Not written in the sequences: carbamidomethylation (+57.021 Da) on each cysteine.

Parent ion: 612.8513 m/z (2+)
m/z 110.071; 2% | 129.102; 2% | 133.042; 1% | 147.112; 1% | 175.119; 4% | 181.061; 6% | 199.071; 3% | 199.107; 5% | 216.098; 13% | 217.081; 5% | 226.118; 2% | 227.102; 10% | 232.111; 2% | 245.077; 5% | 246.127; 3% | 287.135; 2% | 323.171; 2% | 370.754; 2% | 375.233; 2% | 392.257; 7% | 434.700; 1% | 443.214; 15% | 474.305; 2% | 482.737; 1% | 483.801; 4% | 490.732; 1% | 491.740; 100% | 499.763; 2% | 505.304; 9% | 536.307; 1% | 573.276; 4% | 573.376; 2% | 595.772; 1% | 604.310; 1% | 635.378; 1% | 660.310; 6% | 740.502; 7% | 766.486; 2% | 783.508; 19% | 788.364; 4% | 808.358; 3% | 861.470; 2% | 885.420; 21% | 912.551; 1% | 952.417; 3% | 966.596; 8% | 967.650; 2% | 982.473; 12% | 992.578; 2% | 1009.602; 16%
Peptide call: SQPEPLVVK(carb)GK, high
PTMs: carbamylation on K9 | Elemental formula: C54H93N15O17 | Calculated mass: 1223.6874 Da | Precursor error: +0.5 ppm | Matched intensity: 25% | Backbone bonds with an ion: 7 of 10 | Measured neutral mass: 1223.688 Da | Order not fixed by the main ion series: S1-Q2, P5-L6, K9-G10
Matched peaks:
y1-H2O	129.102
y1	147.112
b2-NH3	199.071
b2	216.098
y3	375.233
y7^2+	392.257
y4	474.305
y9^2+	505.304
PEPLV internal	536.307
y5	573.376
PEPLVV internal	635.378
y7-NH3	766.486
y7	783.508
y8	912.551
y9-NH3	992.578
y9	1009.602

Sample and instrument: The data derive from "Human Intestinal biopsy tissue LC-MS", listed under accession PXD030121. Sample origin: Homo sapiens. Digested with trypsin. The measurements used Orbitrap Exploris 480 as the mass spectrometer and HCD for fragmentation.